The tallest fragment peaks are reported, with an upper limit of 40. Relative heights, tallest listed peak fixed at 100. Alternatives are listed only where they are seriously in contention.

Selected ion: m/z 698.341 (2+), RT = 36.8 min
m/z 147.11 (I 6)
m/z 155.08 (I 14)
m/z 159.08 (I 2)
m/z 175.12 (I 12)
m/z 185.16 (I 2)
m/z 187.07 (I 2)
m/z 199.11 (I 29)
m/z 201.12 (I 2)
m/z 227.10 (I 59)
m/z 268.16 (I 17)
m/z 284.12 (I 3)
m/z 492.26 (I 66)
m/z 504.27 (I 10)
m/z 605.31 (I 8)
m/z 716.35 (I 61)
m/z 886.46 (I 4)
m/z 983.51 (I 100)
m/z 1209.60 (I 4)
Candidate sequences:
* GEPEPGLPDVTER (high, 99%)
Elemental formula: C59H94N16O23
Calculated monoisotopic mass: 1394.6678 Da
Explained intensity: 98%
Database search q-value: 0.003
Precursor neutral mass: 1394.667 Da
Labelled peaks:
175.12,y1
504.27,y4
716.35,y6
886.46,y8
983.51,y9
492.26,y9(2+)
1209.60,y11
605.31,y11(2+)
187.07,b2
284.12,b3
159.08,a2
155.08,int. PG
199.11,int. EP-CO
201.12,int. VT
227.10,int. EP
268.16,int. PGL

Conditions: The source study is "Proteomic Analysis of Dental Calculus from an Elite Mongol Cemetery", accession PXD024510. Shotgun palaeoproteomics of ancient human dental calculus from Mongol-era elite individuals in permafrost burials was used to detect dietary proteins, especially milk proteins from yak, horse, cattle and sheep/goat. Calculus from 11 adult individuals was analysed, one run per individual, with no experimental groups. Sample details: organism: Homo sapiens; material: dental calculus (archaeological); extract: SP3 protein extraction, trypsin digest. The protease used was trypsin.